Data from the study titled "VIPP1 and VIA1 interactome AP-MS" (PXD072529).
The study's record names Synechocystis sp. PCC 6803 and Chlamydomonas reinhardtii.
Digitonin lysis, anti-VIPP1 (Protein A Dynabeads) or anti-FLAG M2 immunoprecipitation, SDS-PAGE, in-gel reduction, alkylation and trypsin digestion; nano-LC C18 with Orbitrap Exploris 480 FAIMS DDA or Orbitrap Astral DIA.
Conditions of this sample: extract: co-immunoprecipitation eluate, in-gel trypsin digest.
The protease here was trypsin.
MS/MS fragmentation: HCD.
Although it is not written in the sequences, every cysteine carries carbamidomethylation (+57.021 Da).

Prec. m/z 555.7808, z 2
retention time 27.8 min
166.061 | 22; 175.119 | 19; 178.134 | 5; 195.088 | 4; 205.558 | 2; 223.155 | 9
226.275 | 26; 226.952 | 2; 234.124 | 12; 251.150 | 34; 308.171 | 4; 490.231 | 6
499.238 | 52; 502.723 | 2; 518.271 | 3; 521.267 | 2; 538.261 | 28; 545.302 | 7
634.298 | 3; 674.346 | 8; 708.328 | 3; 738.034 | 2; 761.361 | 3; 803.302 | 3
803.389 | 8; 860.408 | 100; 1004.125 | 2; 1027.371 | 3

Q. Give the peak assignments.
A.
- 175.119: y1
- 545.302: y5
- 674.346: y6
- 803.389: y7
- 860.408: y8
- 499.238: y9^2
- 251.150: b2
- 308.171: b3
- 708.328: b7
- 490.231: y9-H2O^2
- 223.155: a2
- 195.088: internal-HG

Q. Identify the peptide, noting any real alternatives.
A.
  LHGEEAALDR [confident]

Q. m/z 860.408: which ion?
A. The peak at m/z 860.408 is the ion y8, which here means the last 8 residues (GEEAALDR), charge 1+.

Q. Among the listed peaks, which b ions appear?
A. b2, b3 and b7.

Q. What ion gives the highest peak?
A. The m/z 860.408 peak is y8, meaning the last 8 residues (GEEAALDR), charge 1+.

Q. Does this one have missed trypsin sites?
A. Zero.